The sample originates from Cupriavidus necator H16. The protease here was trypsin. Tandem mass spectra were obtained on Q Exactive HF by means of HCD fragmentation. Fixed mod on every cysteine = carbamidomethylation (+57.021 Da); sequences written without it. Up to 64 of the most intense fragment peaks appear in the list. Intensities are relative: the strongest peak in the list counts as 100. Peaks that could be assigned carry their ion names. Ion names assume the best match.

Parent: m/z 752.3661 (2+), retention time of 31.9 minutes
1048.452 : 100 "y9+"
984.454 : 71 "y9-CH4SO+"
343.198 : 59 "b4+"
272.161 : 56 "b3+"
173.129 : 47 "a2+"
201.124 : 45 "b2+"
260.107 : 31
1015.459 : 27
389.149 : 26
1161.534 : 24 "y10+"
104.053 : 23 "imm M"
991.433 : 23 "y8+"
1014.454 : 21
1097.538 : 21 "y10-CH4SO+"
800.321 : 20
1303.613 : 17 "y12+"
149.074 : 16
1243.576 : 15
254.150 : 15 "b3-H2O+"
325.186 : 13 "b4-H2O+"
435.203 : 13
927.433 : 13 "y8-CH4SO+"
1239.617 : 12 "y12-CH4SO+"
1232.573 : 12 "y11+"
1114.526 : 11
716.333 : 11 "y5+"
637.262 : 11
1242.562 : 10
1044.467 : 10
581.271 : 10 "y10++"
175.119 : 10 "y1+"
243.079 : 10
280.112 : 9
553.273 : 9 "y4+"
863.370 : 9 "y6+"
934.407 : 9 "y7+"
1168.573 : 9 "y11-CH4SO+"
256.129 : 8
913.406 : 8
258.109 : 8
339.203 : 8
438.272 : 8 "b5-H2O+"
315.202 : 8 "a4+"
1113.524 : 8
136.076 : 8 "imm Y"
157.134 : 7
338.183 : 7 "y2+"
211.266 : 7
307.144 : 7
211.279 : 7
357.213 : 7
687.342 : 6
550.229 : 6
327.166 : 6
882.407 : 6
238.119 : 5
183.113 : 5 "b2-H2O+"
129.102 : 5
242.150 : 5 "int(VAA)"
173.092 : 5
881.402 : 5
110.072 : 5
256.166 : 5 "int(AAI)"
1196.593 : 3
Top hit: TVAAIGGAM[+15.9949]YSQYR
Conf.: 0.99
Formula: C65H102N18O21S | Theoretical neutral mass: 1502.7188 Da | Mass error: -0.7 ppm | Matched intensity: 65% | Bonds covered: 11 of 13 | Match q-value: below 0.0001 | Measured neutral mass: 1502.718 Da | Stretches of unproven order: T1-V2, S11-Q12